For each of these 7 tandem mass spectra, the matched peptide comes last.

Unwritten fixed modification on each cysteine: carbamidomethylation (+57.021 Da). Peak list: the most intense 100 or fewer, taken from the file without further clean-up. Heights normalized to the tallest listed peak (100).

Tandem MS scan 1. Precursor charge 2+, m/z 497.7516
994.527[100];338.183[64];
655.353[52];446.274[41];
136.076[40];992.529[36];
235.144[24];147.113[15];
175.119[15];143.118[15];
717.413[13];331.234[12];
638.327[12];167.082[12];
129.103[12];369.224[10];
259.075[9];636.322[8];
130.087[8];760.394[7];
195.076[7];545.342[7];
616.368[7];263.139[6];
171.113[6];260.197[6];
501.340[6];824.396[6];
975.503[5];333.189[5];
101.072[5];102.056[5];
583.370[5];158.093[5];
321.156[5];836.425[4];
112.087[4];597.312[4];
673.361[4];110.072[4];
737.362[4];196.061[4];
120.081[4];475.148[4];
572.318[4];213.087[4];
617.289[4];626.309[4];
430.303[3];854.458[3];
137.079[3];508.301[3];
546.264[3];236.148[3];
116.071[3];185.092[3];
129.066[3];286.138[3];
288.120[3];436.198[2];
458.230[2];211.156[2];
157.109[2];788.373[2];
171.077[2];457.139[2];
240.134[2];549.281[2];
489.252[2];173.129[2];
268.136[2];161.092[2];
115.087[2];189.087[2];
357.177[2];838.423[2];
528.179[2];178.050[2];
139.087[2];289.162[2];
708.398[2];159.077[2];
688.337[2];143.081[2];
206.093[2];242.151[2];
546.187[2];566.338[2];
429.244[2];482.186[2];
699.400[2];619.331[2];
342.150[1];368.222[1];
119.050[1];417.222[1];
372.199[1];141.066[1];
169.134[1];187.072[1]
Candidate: GLSTSIM(ox)NR [good, 90%]
Monoisotopic mass: 993.4913 Da
Explained intensity: 11%
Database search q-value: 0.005
Peaks accounted for:
mz,ion
112.087,imm(R-NH3)
143.118,a2
157.109,y1-H2O
158.093,y1-NH3
171.113,b2
175.119,y1
240.134,b3-H2O
289.162,y2
372.199,y3-CH4SO
436.198,y3
549.281,y4
572.318,y5-CH4SO
673.361,y6-CH4SO
688.337,b7-H2O
737.362,y6
760.394,y7-CH4SO
824.396,y7
Probably mixed in: EM(ox)TDAVALK (2+), giving y1 147.113, y2 260.197, y3 331.234, y4 430.303, y5 501.340, y6 616.368, y7 717.413

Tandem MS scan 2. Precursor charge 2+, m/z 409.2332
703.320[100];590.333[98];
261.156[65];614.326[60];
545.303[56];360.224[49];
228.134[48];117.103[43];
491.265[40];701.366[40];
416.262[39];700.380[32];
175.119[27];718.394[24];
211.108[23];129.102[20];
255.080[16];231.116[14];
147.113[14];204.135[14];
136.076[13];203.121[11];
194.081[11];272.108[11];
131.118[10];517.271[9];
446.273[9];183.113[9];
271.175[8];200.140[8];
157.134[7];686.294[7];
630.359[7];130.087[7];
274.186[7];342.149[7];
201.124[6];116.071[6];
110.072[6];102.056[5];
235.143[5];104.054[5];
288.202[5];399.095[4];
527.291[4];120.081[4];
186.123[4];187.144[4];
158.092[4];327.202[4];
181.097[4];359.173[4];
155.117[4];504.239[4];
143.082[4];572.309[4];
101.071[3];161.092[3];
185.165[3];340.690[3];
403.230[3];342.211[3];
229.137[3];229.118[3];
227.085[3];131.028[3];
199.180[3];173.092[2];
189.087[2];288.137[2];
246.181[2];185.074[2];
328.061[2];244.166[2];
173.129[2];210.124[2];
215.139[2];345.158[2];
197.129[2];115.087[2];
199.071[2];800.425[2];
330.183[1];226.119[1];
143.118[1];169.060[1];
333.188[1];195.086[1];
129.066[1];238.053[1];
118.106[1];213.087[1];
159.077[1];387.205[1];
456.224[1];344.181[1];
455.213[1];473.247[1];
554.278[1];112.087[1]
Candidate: VQVMVGGK [firm, 99%]
Monoisotopic mass: 816.4528 Da
Explained intensity: 45%
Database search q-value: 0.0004
Peaks accounted for:
mz,ion
101.071,imm(Q)
104.054,imm(M)
129.102,y1-H2O
130.087,y1-NH3
147.113,y1
186.123,y2-H2O
200.140,a2
203.121,internal VM-CO
204.135,y2
210.124,b2-H2O
211.108,b2-NH3
228.134,b2
229.137,b2 iso1
231.116,internal VM
261.156,y3
288.137,internal MVG
327.202,b3
330.183,internal VMV
342.211,y4-H2O
345.158,internal MVGG
359.173,internal QVM
360.224,y4
387.205,internal VMVG
491.265,y5
590.333,y6
701.366,y7-NH3
718.394,y7

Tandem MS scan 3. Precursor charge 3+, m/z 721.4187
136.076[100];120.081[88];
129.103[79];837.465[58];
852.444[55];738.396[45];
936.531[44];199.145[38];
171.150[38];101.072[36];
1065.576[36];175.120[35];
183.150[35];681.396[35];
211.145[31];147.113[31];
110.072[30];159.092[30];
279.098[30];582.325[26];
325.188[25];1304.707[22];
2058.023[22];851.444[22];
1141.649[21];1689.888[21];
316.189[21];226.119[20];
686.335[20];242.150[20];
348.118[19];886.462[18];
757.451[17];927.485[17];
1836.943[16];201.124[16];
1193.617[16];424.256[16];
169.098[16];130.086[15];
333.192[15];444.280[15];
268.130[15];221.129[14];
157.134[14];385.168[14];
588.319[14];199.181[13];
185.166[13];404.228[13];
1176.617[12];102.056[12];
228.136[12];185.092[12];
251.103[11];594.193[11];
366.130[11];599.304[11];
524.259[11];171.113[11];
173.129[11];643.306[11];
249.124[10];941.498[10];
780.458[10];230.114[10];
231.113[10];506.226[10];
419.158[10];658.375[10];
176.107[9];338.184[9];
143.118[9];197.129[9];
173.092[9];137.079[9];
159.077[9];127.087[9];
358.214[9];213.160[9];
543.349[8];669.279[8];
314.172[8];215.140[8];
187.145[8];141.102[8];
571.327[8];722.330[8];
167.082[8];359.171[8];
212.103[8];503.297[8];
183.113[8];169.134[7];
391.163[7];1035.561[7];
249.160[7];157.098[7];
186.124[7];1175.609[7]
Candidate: VVASPQVVLQPSTVVDVKPIS [good, 90%]
Monoisotopic mass: 2161.2358 Da
Explained intensity: 16%
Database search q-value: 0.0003
Peaks accounted for:
mz,ion
101.072,imm(Q)
171.150,a2
199.145,b2
201.124,y2-H2O
316.189,y3
444.280,y4
543.349,y5
571.327,y11 2+
582.325,b6
658.375,y6
681.396,b7
757.451,y7
780.458,b8
1141.649,y11

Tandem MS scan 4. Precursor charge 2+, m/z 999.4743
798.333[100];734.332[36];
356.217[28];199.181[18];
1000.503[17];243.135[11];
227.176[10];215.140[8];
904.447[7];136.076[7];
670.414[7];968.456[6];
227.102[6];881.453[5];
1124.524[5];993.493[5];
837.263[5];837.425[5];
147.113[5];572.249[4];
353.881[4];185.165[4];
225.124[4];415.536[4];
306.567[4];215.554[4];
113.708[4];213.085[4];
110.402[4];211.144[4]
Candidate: LLEIETEAMGIPEM(ox)DYK [good, 90%]
Monoisotopic mass: 1996.9373 Da
Explained intensity: 78%
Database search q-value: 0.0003
Peaks accounted for:
mz,ion
136.076,imm(Y)
147.113,y1
199.181,a2
211.144,internal IP
215.140,internal LE-CO
225.124,internal LE-H2O
227.102,internal PE
227.176,b2
243.135,internal LE
356.217,b3
572.249,y4
734.332,y6-CH4SO
798.333,y6
881.453,b8-H2O
904.447,y8-CH4SO
968.456,y8

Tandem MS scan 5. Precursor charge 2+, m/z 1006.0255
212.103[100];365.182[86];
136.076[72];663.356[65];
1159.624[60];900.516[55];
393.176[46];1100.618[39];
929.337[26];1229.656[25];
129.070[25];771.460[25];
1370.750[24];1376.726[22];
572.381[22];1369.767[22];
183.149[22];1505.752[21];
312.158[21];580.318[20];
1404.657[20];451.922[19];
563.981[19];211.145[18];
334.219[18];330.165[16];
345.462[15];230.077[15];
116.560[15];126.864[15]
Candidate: GTAYIEFETVEQAAAAIVK [good, 90%]
Monoisotopic mass: 2010.0310 Da
Explained intensity: 44%
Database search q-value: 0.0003
Peaks accounted for:
mz,ion
136.076,imm(Y)
212.103,b3-H2O
393.176,b4
572.381,y6
771.460,y8
900.516,y9
1100.618,y11
1229.656,y12
1376.726,y13
1505.752,y14

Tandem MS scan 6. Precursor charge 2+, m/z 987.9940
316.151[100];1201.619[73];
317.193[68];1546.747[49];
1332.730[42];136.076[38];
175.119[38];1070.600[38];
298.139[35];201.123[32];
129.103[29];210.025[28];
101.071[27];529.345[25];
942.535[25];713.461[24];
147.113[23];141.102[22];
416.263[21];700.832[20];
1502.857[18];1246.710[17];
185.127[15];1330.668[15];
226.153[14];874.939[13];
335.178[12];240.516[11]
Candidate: LSDISEEMQNDALLVAAR [firm, 99%]
Monoisotopic mass: 1973.9728 Da
Explained intensity: 67%
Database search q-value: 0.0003
Peaks accounted for:
mz,ion
101.071,imm(Q)
175.119,y1
185.127,internal AL
201.123,b2
298.139,b3-H2O
316.151,b3
317.193,y3
416.263,y4
529.345,y5
713.461,y7
942.535,y9
1070.600,y10
1201.619,y11
1330.668,y12
1546.747,y14

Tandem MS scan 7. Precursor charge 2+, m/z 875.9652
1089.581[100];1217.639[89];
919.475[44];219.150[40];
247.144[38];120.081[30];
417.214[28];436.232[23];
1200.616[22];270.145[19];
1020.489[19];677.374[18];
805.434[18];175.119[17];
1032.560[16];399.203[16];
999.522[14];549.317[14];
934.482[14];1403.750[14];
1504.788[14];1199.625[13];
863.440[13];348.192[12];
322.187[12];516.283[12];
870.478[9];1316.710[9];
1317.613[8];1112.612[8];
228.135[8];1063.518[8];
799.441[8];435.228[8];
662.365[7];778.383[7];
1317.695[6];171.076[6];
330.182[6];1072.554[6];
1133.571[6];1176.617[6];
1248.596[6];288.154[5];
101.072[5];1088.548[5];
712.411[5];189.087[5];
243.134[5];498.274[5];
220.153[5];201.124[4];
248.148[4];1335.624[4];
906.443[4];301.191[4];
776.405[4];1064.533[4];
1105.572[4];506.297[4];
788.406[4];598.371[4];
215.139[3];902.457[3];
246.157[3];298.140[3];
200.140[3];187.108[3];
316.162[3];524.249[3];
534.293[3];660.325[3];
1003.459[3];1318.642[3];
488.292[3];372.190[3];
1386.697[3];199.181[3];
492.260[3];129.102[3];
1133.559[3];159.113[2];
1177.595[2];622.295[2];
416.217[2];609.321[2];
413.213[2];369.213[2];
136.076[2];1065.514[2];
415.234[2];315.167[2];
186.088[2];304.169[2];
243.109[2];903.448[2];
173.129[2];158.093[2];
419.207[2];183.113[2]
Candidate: FVTSVQGLNQQLNFR [firm, 99%]
Monoisotopic mass: 1749.9162 Da
Explained intensity: 72%
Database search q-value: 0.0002
Peaks accounted for:
mz,ion
101.072,imm(Q)
120.081,imm(F)
158.093,y1-NH3
159.113,internal SV-CO
171.076,internal TS-H2O
173.129,internal VT-CO
175.119,y1
183.113,internal VT-H2O
186.088,internal QG
187.108,internal SV
189.087,internal TS
200.140,internal VQ-CO
201.124,internal VT
219.150,a2
220.153,a2 iso1
228.135,internal VQ
243.109,internal NQ
247.144,b2
248.148,b2 iso1
270.145,internal VTS-H2O
288.154,internal VTS
315.167,internal SVQ
322.187,y2
330.182,b3-H2O
348.192,b3
372.190,internal SVQG
413.213,internal QGLN
416.217,internal TSVQ
417.214,b4-H2O
419.207,y3-NH3
435.228,b4
436.232,y3
506.297,a5
516.283,b5-H2O
534.293,b5
549.317,y4
609.321,y10 2+
677.374,y5
788.406,y6-NH3
805.434,y6
902.457,y7-NH3
919.475,y7
1032.560,y8
1072.554,y9-NH3
1089.581,y9
1200.616,y10-NH3
1217.639,y10
1316.710,y11
1403.750,y12
1504.788,y13

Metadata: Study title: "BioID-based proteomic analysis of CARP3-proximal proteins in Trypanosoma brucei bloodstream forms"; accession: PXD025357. The specimen is from Trypanosoma brucei. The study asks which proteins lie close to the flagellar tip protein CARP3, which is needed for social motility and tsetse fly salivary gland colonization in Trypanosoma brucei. Protein cleavage by trypsin. Instrument | Q Exactive. These are deconvoluted peaks, so an ion of higher charge, the precursor included, can appear at its 1+ m/z.